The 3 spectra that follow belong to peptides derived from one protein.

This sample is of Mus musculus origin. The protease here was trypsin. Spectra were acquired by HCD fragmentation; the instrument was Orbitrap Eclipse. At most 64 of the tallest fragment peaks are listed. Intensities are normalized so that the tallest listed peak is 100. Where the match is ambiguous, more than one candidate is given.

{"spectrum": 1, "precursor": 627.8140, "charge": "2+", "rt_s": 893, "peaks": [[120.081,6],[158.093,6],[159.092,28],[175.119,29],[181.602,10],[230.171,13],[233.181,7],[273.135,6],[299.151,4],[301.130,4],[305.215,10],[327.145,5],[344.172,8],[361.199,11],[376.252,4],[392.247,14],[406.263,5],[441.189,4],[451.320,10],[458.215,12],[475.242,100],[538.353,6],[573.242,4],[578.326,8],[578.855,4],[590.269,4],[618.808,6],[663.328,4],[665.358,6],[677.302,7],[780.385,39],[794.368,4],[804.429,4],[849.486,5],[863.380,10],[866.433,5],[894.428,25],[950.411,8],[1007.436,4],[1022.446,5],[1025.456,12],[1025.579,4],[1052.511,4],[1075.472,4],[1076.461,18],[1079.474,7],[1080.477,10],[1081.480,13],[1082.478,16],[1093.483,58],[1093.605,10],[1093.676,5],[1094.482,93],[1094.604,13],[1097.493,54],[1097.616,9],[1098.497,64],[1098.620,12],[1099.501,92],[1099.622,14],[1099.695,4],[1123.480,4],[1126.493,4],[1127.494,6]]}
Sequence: [TMTpro]-SWSDNWR (0.99)
Peaks accounted for:
| m/z | ion |
|---|---|
| 158.093 | y1-NH3 |
| 159.092 | W immonium |
| 175.119 | y1 |
| 305.215 | cleaved tag |
| 344.172 | y2-NH3 |
| 361.199 | y2 |
| 392.247 | b1 |
| 458.215 | y3-NH3 |
| 475.242 | y3 |
| 573.242 | y4-NH3 |
| 578.326 | b2 |
| 590.269 | y4 |
| 618.808 | prec-H2O++ |
| 665.358 | b3 |
| 677.302 | y5 |
| 780.385 | b4 |
| 863.380 | y6 |
| 866.433 | a5 |
| 894.428 | b5 |

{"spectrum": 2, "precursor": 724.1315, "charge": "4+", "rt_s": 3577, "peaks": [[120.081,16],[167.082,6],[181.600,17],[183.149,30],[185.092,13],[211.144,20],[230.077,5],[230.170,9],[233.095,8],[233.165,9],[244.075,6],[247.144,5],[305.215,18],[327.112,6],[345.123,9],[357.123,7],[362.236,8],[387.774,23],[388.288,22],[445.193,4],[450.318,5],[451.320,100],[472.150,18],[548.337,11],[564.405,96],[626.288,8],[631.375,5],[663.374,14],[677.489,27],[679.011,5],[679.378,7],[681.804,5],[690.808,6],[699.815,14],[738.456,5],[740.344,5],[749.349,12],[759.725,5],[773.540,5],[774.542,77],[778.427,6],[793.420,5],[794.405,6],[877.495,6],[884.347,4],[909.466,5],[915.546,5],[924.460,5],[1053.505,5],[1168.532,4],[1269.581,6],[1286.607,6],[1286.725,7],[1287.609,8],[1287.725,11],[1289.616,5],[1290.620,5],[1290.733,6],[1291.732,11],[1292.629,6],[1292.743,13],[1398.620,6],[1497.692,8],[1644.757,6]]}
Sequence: EMNDMK[TMTpro]DTEVFIC[Carbamidomethyl]TTPLLK[TMTpro] (0.99)
Peaks accounted for:
| m/z | ion |
|---|---|
| 120.081 | F immonium |
| 183.149 | internal PL-CO |
| 211.144 | internal PL |
| 230.077 | internal ND |
| 233.095 | a2 |
| 247.144 | internal VF |
| 305.215 | cleaved tag |
| 357.123 | b3-H2O |
| 387.774 | y4++ |
| 445.193 | internal DTEV |
| 451.320 | y1 |
| 472.150 | b4-H2O |
| 548.337 | internal K[TMTpro]D |
| 564.405 | y2 |
| 626.288 | b8-H2O++ |
| 677.489 | y3 |
| 679.378 | internal DMK[TMTpro] |
| 690.808 | b9-H2O++ |
| 699.815 | b9++ |
| 740.344 | b10-H2O++ |
| 749.349 | b10++ |
| 774.542 | y4 |
| 778.427 | internal K[TMTpro]DTE |
| 793.420 | internal NDMK[TMTpro] |
| 794.405 | internal DMK[TMTpro]D |
| 1053.505 | b6 |
| 1168.532 | b7 |
| 1269.581 | b8 |
| 1398.620 | b9 |
| 1497.692 | b10 |
| 1644.757 | b11 |

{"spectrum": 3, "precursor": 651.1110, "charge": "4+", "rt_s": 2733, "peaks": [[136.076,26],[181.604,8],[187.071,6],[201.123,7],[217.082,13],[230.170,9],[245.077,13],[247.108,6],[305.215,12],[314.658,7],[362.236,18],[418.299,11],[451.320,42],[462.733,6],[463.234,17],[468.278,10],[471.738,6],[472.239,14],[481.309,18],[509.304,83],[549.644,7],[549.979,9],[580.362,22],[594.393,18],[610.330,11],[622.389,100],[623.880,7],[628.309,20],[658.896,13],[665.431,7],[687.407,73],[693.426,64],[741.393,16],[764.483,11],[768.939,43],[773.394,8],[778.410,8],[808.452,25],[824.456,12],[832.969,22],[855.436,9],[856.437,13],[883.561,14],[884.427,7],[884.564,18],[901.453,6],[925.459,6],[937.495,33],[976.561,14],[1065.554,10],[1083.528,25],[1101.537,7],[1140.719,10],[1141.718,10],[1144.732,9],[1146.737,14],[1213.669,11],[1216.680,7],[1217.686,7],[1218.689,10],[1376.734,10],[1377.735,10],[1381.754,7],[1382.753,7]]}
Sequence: [TMTpro]-GFLAN[Deamidated]EQYGALRPDLAEK[TMTpro] (0.99)
Peaks accounted for:
| m/z | ion |
|---|---|
| 136.076 | Y immonium |
| 187.071 | internal AN[Deamidated] |
| 217.082 | internal N[Deamidated]E-CO |
| 245.077 | internal N[Deamidated]E |
| 305.215 | cleaved tag |
| 362.236 | b1 |
| 451.320 | y1 |
| 481.309 | a2 |
| 509.304 | b2 |
| 580.362 | y2 |
| 594.393 | a3 |
| 622.389 | b3 |
| 658.896 | y9++ |
| 665.431 | a4 |
| 687.407 | y10++ |
| 693.426 | b4 |
| 764.483 | y4 |
| 768.939 | y11++ |
| 808.452 | b5 |
| 824.456 | y12-NH3++ |
| 832.969 | y12++ |
| 937.495 | b6 |
| 976.561 | y6 |
| 1065.554 | b7 |

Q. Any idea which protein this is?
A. 5'(3')-deoxyribonucleotidase, cytosolic type (Nt5c, Q9JM14).

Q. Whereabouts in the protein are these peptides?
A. GFLANEQYGALRPDLAEK (45-62), EMNDMKDTEVFICTTPLLK (88-106), SWSDNWR (184-190).

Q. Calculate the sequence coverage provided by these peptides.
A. The peptides cover 44 of the 200 residues, i.e. 22%.